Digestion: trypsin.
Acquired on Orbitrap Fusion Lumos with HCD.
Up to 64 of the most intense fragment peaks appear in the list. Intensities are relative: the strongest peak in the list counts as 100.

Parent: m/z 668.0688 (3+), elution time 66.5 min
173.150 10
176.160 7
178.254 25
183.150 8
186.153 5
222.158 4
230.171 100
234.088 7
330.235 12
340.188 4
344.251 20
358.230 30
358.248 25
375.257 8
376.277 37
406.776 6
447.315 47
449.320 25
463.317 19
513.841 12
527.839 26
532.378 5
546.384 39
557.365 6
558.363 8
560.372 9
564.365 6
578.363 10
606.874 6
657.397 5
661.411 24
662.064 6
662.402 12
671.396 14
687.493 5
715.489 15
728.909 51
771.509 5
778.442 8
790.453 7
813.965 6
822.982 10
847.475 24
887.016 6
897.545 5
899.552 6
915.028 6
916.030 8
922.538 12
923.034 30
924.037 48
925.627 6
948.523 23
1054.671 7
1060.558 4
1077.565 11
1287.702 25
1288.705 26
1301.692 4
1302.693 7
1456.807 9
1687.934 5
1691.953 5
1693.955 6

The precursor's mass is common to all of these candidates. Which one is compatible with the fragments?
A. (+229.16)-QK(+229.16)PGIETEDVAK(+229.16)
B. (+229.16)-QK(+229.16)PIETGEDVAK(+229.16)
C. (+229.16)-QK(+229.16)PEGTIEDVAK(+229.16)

Option B. Matched b and y ions: 17 for A, 25 for B and 17 for C.

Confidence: 99%
Assigned peaks: cleaved tag (230.171), a1 (330.235), internal PIE (340.188), b1 (358.230), b2++ (358.248), y1 (376.277), b3++ (406.776), y2 (447.315), b4++ (463.317), b5++ (527.839), y3 (546.384), b6++ (578.363), b7++ (606.874), y4 (661.411), precursor-H2O+++ (662.064), precursor-H2O+++ iso1 (662.402), b8++ (671.396), a2 (687.493), b2 (715.489), b9++ (728.909), b10++ (778.442), y5 (790.453), b11++ (813.965), y11++ (822.982), y6 (847.475), b4 (925.627), y7 (948.523), b5 (1054.671), y8 (1077.565), y10 (1287.702), y10 iso1 (1288.705), b9 (1456.807)